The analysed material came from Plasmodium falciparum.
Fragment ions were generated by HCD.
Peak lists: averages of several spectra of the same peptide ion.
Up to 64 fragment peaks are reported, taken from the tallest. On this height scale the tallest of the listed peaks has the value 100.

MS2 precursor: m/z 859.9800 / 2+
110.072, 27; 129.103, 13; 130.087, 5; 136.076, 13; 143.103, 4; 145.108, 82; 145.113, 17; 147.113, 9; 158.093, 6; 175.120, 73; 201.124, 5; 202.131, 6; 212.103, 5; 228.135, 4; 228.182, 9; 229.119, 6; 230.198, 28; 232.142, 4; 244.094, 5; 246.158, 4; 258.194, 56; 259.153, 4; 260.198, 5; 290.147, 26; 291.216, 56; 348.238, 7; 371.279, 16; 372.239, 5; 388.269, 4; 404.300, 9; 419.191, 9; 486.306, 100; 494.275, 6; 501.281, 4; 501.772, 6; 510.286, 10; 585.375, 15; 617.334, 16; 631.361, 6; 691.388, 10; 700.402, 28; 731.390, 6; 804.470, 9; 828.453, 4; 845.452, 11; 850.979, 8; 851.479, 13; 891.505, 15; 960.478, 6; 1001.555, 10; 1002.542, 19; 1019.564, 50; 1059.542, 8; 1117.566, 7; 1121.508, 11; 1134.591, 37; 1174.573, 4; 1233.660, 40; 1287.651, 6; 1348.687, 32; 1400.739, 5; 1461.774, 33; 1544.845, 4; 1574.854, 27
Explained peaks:
  145.108 cleaved tag
  158.093 y1-NH3
  175.120 y1
  201.124 internal SL
  229.119 internal ID
  230.198 a1
  244.094 internal DQ
  258.194 b1
  290.147 y2
  371.279 b2
  419.191 y3
  486.306 b3
  501.281 y7-H2O++
  501.772 y7-NH3++
  510.286 y7++
  585.375 b4
  617.334 y9++
  691.388 y4
  700.402 b5
  731.390 y11++
  804.470 y5
  850.979 parent-H2O++
  851.479 parent-H2O++ M+1
  891.505 y6
  1001.555 y7-H2O
  1002.542 y7-NH3
  1019.564 y7
  1117.566 y8-NH3
  1134.591 y8
  1233.660 y9
  1348.687 y10
  1461.774 y11
  1544.845 b11
Best match: [iTRAQ4plex]-IIDVDQSLK[iTRAQ4plex]EDR
Assignment confidence: very high
Matched intensity: 72%; Bonds covered: 11 of 11